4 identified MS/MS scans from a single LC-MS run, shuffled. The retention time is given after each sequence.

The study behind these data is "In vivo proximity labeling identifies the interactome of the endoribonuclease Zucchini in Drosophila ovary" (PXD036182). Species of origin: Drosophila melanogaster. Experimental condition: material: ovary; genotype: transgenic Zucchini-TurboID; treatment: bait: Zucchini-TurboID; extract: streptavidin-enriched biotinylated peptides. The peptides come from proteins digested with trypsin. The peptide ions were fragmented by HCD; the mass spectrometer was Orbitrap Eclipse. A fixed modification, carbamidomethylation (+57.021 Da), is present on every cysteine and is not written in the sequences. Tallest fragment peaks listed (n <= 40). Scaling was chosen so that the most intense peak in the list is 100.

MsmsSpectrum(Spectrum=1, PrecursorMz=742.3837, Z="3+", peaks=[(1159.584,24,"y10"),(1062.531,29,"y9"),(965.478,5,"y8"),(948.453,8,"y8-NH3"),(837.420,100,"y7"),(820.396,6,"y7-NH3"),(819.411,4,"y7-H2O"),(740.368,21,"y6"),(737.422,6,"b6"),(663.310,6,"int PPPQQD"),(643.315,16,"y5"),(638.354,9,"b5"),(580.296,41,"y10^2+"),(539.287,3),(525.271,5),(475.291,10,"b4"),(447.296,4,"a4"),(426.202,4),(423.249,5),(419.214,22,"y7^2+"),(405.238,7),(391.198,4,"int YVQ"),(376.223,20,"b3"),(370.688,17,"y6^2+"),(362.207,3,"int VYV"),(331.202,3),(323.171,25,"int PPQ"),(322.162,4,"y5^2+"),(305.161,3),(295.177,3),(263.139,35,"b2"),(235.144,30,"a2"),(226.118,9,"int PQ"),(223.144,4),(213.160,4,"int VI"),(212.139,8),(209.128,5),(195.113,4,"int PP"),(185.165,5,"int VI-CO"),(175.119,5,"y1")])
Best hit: YVIVYVQSNPPQPPPQQDR - 99%
RT (min): 25.2

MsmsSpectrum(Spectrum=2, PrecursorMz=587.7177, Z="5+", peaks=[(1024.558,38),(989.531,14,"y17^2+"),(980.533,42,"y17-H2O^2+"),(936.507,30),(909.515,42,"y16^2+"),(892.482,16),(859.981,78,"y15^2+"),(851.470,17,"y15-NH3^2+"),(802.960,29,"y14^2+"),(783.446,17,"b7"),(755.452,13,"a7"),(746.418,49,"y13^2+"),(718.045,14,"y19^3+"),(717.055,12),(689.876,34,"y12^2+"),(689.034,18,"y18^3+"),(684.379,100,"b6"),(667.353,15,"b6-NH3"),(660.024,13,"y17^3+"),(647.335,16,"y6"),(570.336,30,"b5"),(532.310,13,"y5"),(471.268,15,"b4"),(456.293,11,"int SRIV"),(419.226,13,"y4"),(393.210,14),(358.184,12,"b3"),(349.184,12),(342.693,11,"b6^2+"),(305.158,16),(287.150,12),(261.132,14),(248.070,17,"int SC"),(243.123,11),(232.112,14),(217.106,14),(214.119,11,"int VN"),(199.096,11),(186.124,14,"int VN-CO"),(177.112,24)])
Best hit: NSRIVNVSSCVNLIGRINYKDINGTK - 99%
RT (min): 34.3

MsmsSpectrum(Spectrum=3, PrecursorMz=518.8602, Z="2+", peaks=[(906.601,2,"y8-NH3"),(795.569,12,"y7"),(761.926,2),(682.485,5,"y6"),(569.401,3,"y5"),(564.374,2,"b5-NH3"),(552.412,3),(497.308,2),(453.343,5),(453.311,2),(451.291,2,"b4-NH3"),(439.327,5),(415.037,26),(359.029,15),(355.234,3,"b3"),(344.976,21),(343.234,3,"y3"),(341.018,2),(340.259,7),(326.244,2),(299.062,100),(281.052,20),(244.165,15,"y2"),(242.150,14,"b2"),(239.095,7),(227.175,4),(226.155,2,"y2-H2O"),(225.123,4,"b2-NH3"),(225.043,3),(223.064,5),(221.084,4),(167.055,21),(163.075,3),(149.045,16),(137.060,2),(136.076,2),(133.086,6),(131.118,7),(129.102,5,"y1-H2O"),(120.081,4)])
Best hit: LQLLLLVPK - 99%
RT (min): 64.0

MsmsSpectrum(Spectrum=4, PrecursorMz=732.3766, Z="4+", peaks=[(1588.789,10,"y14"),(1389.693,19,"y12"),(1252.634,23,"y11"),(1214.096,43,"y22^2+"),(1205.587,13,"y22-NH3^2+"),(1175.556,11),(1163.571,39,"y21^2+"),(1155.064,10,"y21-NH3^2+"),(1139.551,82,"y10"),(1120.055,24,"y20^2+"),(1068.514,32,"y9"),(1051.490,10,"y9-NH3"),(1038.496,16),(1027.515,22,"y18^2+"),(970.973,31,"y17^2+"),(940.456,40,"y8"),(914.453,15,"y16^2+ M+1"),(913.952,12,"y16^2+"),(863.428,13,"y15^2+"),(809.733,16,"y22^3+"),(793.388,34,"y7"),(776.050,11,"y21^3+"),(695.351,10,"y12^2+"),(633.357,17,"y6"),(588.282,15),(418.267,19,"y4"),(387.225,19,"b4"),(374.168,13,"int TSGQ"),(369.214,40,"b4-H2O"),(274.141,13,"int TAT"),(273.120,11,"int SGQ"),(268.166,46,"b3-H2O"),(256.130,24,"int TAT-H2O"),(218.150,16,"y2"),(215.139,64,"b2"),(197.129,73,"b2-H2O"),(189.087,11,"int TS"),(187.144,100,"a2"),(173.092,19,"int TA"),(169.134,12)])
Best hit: LTATITSGQINTHAQHIAQFCSQSLAK - 99%
RT (min): 24.9